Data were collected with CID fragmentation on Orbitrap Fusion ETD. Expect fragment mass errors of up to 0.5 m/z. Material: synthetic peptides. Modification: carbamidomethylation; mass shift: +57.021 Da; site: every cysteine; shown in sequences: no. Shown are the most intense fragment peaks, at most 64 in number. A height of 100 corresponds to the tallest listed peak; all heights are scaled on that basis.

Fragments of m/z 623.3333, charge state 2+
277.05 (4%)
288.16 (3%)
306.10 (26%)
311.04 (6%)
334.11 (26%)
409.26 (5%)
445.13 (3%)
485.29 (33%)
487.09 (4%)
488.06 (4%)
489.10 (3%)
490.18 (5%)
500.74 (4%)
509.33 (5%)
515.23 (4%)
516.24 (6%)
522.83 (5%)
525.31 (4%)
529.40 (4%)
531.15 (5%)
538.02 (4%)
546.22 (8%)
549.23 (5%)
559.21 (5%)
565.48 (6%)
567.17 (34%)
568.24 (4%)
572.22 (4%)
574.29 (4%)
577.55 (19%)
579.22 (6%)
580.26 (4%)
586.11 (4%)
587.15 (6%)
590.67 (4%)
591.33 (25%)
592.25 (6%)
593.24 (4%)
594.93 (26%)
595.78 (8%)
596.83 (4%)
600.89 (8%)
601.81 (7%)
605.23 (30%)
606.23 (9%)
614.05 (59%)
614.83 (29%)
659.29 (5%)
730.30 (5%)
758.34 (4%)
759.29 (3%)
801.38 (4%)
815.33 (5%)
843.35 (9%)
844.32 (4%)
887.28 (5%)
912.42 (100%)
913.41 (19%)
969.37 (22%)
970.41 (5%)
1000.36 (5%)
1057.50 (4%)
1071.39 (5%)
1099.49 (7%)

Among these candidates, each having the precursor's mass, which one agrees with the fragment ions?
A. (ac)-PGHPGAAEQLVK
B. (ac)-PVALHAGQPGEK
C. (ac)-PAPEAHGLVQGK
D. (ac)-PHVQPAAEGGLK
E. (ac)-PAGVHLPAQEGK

Best fit: A
The number of matched b and y ions is 13 for A, 5 for B, 3 for C, 7 for D and 3 for E.

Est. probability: 99%
What each peak is:
mz,ion
306.10,a(3)
334.11,b(3)
559.21,b(6)
614.05,precursor-H2O++
758.34,y(7)
815.33,y(8)
887.28,b(9)
912.42,y(9)
913.41,y(9) isotope
1000.36,b(10)
1099.49,b(11)